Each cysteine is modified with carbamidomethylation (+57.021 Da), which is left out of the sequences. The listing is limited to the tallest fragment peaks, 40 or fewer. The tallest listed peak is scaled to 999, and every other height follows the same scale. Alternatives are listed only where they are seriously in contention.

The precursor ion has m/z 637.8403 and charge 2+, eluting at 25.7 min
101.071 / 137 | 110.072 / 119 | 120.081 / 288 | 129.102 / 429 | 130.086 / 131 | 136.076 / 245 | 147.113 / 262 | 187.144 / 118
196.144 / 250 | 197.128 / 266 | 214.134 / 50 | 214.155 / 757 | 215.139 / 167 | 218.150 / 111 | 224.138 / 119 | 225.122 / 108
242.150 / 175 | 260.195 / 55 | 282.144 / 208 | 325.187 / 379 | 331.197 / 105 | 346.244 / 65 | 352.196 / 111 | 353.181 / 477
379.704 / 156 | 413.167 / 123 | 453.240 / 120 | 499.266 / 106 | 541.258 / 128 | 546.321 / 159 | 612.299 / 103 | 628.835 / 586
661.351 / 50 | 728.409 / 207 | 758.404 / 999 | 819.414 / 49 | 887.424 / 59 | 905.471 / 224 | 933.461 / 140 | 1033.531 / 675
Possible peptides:
- QIGAFPDAEKAK | very high
PTMs: none
Monoisotopic mass: 1273.6667 Da
Bonds covered: 8 of 11
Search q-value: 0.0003
Observed mass: 1273.666 Da
Stretches of unproven order: Q1-I2, G3-A4, A8-E9
Marked peaks:
m/z 101.071: a1
m/z 120.081: Imm-F
m/z 129.102: y1-H2O
m/z 130.086: y1-NH3
m/z 147.113: y1
m/z 214.155: a2
m/z 218.150: y2
m/z 224.138: b2-H2O
m/z 225.122: b2-NH3
m/z 242.150: b2
m/z 282.144: b3-NH3
m/z 346.244: y3
m/z 352.196: b4-H2O
m/z 353.181: b4-NH3
m/z 379.704: y7++
m/z 413.167: PDAE internal
m/z 453.240: y8++
m/z 499.266: b5-H2O
m/z 541.258: PDAEK internal
m/z 546.321: y5
m/z 612.299: PDAEKA internal
m/z 628.835: prec-H2O++
m/z 661.351: y6
m/z 758.404: y7
m/z 905.471: y8
m/z 1033.531: y10

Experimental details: The sample was digested using trypsin. What were the spectra measured on? Q Exactive HF.